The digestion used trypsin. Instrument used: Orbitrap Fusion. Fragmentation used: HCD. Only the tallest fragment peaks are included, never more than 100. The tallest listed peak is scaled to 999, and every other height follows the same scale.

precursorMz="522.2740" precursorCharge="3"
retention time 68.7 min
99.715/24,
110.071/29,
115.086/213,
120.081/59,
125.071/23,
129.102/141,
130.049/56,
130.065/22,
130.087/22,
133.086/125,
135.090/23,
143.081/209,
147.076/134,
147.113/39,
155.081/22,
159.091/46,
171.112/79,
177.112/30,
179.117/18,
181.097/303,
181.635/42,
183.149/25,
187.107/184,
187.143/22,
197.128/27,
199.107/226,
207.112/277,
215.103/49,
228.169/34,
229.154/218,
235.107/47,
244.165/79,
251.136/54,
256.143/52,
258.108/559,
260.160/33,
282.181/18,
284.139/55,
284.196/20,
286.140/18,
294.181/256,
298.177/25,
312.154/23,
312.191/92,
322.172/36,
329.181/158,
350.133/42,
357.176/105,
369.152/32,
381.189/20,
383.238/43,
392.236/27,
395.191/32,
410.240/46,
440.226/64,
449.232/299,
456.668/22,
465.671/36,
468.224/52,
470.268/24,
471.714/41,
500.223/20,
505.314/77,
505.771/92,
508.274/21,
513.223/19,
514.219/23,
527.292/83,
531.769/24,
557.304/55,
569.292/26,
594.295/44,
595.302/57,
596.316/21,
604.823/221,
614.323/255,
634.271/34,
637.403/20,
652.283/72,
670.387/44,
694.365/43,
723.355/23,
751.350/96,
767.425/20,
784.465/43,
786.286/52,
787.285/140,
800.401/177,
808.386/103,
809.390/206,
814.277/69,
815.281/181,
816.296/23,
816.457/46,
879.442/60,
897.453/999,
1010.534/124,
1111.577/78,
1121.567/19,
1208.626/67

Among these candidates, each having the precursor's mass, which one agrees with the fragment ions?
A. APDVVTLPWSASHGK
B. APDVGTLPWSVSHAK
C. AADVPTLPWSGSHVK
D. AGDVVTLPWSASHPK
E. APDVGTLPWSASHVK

C
The b and y ions that match come to 1 for A, 1 for B, 16 for C, 2 for D and 3 for E.

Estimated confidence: near certain, 99%
Annotation:
imm. H	110.071
a2	115.086
b2-H2O	125.071
y1-H2O	129.102
y1-NH3	130.087
b2	143.081
y1	147.113
imm. W	159.091
int. PT-CO	171.112
int. PT-H2O	181.097
int. DV-CO	187.107
int. VP	197.128
int. PT	199.107
int. DV	215.103
y2-H2O	228.169
y2-NH3	229.154
int. PW-CO	256.143
b3	258.108
int. PW	284.139
int. ADV	286.140
int. PTL-H2O	294.181
int. VPT	298.177
int. DVP	312.154
int. PTL	312.191
a4	329.181
b4	357.176
int. SGSH	369.152
int. GSHV	381.189
y3	383.238
y8-H2O²⁺	440.226
y8²⁺	449.232
y4	470.268
y9²⁺	505.771
y5	527.292
y6-H2O	596.316
y11²⁺	604.823
y6	614.323
int. PWSGSH	652.283
y7	800.401
y8-H2O	879.442
y8	897.453
y9	1010.534
y10	1111.577
y11	1208.626